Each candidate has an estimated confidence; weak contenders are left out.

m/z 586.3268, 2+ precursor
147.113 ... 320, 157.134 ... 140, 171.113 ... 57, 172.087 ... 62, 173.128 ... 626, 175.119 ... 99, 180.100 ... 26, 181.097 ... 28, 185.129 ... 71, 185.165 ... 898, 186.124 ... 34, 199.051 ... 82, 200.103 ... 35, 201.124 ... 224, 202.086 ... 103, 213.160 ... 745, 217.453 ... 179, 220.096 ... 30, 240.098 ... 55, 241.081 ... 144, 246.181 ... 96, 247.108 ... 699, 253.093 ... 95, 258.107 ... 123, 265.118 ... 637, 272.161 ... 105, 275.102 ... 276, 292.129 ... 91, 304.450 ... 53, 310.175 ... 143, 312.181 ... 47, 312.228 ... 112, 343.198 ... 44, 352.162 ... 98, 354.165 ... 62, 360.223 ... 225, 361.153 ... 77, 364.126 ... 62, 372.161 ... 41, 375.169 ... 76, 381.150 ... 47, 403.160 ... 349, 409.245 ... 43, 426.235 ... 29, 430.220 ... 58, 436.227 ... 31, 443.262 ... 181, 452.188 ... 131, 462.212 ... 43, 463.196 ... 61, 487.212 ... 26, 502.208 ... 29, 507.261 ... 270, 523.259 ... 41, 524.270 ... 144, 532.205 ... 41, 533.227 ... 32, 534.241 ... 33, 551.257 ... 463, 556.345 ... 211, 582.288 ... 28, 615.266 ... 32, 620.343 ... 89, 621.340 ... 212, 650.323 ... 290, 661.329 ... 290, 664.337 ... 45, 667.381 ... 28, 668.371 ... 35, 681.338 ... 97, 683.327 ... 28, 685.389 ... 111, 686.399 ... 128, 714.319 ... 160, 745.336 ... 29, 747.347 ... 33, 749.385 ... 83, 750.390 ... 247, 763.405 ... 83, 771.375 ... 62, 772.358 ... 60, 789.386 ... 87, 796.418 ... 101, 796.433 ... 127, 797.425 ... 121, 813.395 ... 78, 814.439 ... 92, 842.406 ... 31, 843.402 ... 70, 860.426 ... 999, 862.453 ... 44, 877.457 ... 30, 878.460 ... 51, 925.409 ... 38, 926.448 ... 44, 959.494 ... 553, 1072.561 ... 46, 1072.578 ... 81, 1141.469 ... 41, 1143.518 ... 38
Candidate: VLVAQHDVYK, 99%
Mods: none | Molecular formula: C54H86N14O15 | Calculated monoisotopic mass: 1170.6397 Da | Explained intensity: 35% | Cleavages seen: 9 of 9 | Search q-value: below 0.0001 | Protein match: Electron transfer flavoprotein subunit alpha, mitochondrial (ETFA, P13804)
Annotated peaks:
ion	m/z
y_1	147.113
a_2	185.165
b_2	213.160
y_2	310.175
b_3	312.228
int. HDV	352.162
int. QHD	381.150
y_3	409.245
int. VAQH	436.227
int. AQHD	452.188
y_4	524.270
y_5	661.329
b_7	763.405
y_6-H2O	771.375
y_6-NH3	772.358
y_6	789.386
y_7-NH3	843.402
y_7	860.426
y_8	959.494
y_9	1072.578

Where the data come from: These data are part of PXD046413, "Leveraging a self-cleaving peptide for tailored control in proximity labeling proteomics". Sample species: Homo sapiens. Conditions of this sample: material: cells; extract: streptavidin pull-down of biotinylated proteins. The protease used was trypsin. The peptides were measured on Q Exactive HF. Note that fragments of known charge are reported as if singly charged.